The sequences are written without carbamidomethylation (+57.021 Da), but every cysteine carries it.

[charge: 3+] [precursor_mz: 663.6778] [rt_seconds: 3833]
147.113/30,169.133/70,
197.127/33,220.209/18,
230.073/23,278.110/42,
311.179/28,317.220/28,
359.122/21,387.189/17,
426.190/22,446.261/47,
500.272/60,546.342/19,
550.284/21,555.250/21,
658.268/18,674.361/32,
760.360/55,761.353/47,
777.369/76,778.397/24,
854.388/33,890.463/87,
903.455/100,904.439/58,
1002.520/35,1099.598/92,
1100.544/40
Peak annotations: y1 +K 147.113, y3 +AV 317.220, y4 +E 446.261, y6 +EV 674.361, y8 +ND 903.455, y9 +V 1002.520, y10^2 +P 550.284, b3 +KEE 387.189, b4 +L 500.272, b6 +YN 777.369, b7 +L 890.463, b6-17 760.360, internal PV-28 169.133, internal PV 197.127, internal NDE 359.122
Rank 1: KEELYNLPVNDEVEAVK
Chance of being right: 99%
Chemical formula: C88H141N21O31 | Monoisotopic mass: 1988.0102 Da | Mass error: +0.7 ppm | Share of listed intensity explained: 59% | Backbone bonds with an ion: 10 of 16 | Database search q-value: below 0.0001 | Source protein: Septation ring formation regulator EzrA (ezrA, Q97RK0) | Protein positions: 42-58 | Organism: Streptococcus pneumoniae | Measured neutral mass: 1988.012 Da | Order taken from the database: K1-E3, Y5-N6, N10-D11, E12-V13, A15-V16

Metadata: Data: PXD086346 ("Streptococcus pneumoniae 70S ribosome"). The sample was prepared from Streptococcus pneumoniae TIGR4. Experimental condition: strain: TIGR4; material: purified 70S ribosome; genotype: wild type; extract: in-gel trypsin digest, three gel slices. Enzymatic digestion was performed using trypsin. Measurements were performed with Q Exactive HF as the instrument.